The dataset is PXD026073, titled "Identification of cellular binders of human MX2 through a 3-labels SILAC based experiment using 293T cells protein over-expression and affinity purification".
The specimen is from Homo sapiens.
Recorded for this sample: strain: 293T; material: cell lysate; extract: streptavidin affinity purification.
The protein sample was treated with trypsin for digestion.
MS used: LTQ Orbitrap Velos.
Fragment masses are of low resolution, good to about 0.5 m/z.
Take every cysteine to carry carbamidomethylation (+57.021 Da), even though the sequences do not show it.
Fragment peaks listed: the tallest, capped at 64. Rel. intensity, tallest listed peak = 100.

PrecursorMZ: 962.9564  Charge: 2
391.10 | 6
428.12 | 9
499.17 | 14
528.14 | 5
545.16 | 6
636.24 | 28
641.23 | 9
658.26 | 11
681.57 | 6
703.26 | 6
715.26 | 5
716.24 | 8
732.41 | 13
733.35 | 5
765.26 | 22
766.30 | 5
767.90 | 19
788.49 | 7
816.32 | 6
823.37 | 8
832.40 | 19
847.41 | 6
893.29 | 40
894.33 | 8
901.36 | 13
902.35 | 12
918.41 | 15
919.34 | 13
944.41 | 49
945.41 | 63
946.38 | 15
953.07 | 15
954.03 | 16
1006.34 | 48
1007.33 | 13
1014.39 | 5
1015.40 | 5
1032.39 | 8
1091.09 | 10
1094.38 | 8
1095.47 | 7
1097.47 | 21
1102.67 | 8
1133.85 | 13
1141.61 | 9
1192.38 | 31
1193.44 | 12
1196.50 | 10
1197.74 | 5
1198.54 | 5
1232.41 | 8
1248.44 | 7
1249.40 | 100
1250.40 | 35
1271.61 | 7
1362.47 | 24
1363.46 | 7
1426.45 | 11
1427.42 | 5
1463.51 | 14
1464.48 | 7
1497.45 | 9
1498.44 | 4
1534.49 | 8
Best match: NFEATLGWLQEHACSR[Label:13C(6)]
Confidence: 0.99
Modifications: a heavy SILAC label on R16
Monoisotopic mass: 1923.8993 Da
Matched intensity: 65%
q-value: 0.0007
Protein: Leucine--tRNA ligase, cytoplasmic (LARS1, Q9P2J5)
Order not shown by the fragments: N1-F2, C14-R16
Annotation: 391.10 is b3, 428.12 is y3, 499.17 is y4, 545.16 is b5-H2O, 636.24 is y5, 658.26 is b6-H2O, 715.26 is b7-H2O, 716.24 is b7-NH3, 732.41 is y12++, 765.26 is y6, 766.30 is y6 13C, 767.90 is y13++, 823.37 is y14-H2O++, 832.40 is y14++, 893.29 is y7, 894.33 is y7 13C, 901.36 is b8-H2O, 919.34 is b8, 954.03 is prec-H2O++, 1006.34 is y8, 1007.33 is y8 13C, 1014.39 is b9-H2O, 1032.39 is b9, 1192.38 is y9, 1193.44 is y9 13C, 1232.41 is y10-NH3, 1249.40 is y10, 1250.40 is y10 13C, 1271.61 is b11-H2O, 1362.47 is y11, 1363.46 is y11 13C, 1426.45 is b12, 1427.42 is b12 13C, 1463.51 is y12, 1464.48 is y12 13C, 1497.45 is b13, 1498.44 is b13 13C, 1534.49 is y13